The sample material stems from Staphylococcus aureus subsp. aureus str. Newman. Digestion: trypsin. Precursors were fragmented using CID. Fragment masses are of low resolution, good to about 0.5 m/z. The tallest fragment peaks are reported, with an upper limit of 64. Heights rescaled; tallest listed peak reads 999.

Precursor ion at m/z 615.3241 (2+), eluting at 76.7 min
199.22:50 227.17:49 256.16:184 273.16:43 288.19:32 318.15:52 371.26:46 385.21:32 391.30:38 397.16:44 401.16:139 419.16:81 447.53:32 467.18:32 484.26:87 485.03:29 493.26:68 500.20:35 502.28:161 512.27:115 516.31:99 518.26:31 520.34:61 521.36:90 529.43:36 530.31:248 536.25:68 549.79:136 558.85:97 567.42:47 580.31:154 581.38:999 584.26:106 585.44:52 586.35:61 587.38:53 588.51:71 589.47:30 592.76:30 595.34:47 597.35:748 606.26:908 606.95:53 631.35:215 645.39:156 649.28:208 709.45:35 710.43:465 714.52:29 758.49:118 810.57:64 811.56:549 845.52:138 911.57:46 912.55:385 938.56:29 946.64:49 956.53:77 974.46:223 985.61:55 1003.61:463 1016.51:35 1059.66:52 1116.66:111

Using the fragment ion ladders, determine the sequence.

The precursor appears at m/z 615.3241 with charge 2+; its neutral mass is 1228.634 Da.

For the y series, read from the C-terminus and start from water plus a proton (19.018):
y? 256.16: +237.14 = unidentified residues
y? 371.26: +115.10 = D
y? 484.26: +113.00 = L/I
y? 581.38: +97.12 = P
y? 710.43: +129.05 = E
y? 811.56: +101.13 = T
y? 912.55: +100.99 = T
y? 1059.66: +147.11 = F
y? 1116.66: +57.00 = G
The whole peptide (MH+) lies 112.98 above the last y ion, matching L/I

Here is the b series, read from the N-terminus and starting from a proton (1.007):
b? 318.15: +317.14 = perhaps M + W (order unknown)
b? 419.16: +101.01 = T
b? 520.34: +101.18 = T
b? 649.28: +128.94 = E
b? 974.46: +325.18 = unidentified residues
From the final b ion to the full peptide (MH+, water subtracted): 237.17 = unidentified residues

These singly charged ions give only part of the sequence: LGFTTEPLD<237.14>. L stands for leucine or isoleucine, which have the same mass.

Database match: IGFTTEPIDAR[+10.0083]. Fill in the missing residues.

AR[+10.0083] weighs 237.146, for the gap of 237.14.
Calculated mass 1228.633 Da; observed 1228.634 Da.

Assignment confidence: 0.99
Annotation: {"y5": 581.38, "precursor-18(2+)": 606.26, "y7": 811.56, "y6": 710.43, "y8": 912.55, "y9(2+)": 530.31, "b9": 974.46, "b6-18": 631.35, "b6": 649.28, "y2": 256.16, "b5-18": 502.28, "b4-18": 401.16, "y10-18(2+)": 549.79, "y10": 1116.66, "y10(2+)": 558.85, "y9-18(2+)": 521.36, "y4": 484.26, "b4": 419.16, "b9-18": 956.53, "b5": 520.34, "y9": 1059.66, "b3": 318.15, "a9": 946.64, "y3": 371.26, "a4": 391.30}